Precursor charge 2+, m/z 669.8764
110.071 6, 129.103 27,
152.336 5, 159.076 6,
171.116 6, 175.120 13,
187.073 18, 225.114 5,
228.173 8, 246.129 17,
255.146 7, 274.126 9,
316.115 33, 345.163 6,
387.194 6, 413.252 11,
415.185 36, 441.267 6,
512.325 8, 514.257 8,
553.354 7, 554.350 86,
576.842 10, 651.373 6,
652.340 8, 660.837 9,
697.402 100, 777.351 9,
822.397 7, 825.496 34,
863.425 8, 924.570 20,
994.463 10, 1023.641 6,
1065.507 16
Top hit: GEEVVKPSLPGAR, almost certain, 99%
Theoretical neutral mass: 1337.7303 Da; Precursor mass error: +5.9 ppm; Explained intensity: 54%; Backbone bonds with an ion: 6 of 12; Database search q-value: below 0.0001; Source protein: 4Fe-4S ferredoxin iron-sulfur binding domain protein (DEACI_2581, A0A8S0WZM8); Residues: 163-175
Explained peaks: 175.120 -> y1, 697.402 -> y7, 825.496 -> y8, 413.252 -> y8²⁺, 924.570 -> y9, 1023.641 -> y10, 512.325 -> y10²⁺, 576.842 -> y11²⁺, 187.073 -> b2, 316.115 -> b3, 415.185 -> b4, 514.257 -> b5, 159.076 -> a2, 228.173 -> internal VK

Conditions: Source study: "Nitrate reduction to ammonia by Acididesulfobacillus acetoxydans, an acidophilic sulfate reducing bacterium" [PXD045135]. Sample: Acididesulfobacillus acetoxydans. Digest: trypsin. How were the spectra acquired? On Orbitrap Exploris 480, using HCD.